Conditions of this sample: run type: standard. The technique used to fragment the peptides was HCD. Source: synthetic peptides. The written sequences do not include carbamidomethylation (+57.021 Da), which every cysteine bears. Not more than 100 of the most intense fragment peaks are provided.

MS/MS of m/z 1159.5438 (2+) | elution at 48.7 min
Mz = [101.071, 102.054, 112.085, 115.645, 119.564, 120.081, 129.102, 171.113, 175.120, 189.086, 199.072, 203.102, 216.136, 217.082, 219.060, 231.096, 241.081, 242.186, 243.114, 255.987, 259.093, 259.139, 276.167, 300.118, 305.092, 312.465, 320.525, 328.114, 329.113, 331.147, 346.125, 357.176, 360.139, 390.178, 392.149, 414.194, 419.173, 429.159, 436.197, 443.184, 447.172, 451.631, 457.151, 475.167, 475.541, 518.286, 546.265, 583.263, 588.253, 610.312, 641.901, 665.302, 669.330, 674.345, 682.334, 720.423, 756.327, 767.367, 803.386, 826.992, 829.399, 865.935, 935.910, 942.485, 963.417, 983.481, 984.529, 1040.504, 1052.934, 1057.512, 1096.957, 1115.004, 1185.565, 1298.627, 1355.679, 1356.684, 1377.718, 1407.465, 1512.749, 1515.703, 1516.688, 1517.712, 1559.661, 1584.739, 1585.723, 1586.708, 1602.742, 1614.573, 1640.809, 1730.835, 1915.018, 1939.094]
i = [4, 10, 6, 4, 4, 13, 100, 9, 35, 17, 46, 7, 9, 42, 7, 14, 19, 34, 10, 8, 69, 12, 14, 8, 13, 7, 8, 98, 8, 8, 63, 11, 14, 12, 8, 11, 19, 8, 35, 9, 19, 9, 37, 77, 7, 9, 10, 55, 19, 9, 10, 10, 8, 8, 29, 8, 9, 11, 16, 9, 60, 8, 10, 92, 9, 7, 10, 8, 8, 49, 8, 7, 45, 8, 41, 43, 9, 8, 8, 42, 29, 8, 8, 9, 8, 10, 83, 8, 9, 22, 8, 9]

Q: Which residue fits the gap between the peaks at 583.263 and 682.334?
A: The observed gap, 99.071, agrees with the residue mass of valine (V), 99.068.

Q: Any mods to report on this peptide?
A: No, none to report.

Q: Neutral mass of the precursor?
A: Neutral mass = 2 × (m/z − 1.00728) = 2317.073 Da.

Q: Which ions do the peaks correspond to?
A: 175.120 (y_1) | 276.167 (y_2) | 436.197 (y_3) | 583.263 (y_4) | 682.334 (y_5) | 829.399 (y_6) | 942.485 (y_7) | 1057.512 (y_8) | 1185.565 (y_9) | 1355.679 (y_11) | 1515.703 (y_12) | 1602.742 (y_13) | 1730.835 (y_14) | 217.082 (b_2) | 346.125 (b_3) | 475.167 (b_4) | 588.253 (b_5) | 803.386 (b_7) | 963.417 (b_8) | 259.139 (y_2-17) | 419.173 (y_3-17) | 665.302 (y_5-17) | 669.330 (y_11-18(2+)) | 1584.739 (y_13-18) | 1585.723 (y_13-17) | 199.072 (b_2-18) | 328.114 (b_3-18) | 457.151 (b_4-18) | 189.086 (a_2) | 447.172 (a_4) | 171.113 (int GI) | 203.102 (int TE-28) | 216.136 (int KS) | 231.096 (int TE) | 241.081 (int EE-18) | 242.186 (int LK) | 259.093 (int EE) | 305.092 (int SCG) | 357.176 (int IQD) | 360.139 (int TEE) | 101.071 (immonium Q) | 102.054 (immonium E) | 112.085 (immonium R-17) | 120.081 (immonium F) | 1356.684 (y_11 iso1)

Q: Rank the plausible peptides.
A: DTEELKSCGIQDIFVFCTR
Confidence in the match: 0.99

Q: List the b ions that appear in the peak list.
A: b2, b3, b4, b5, b7 and b8.

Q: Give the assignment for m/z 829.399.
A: Assignment for m/z 829.399: y_6, i.e. the last 6 residues (FVFCTR), charge 1+.

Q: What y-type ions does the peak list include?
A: y1, y2, y3, y4, y5, y6, y7, y8, y9, y11, y12, y13 and y14.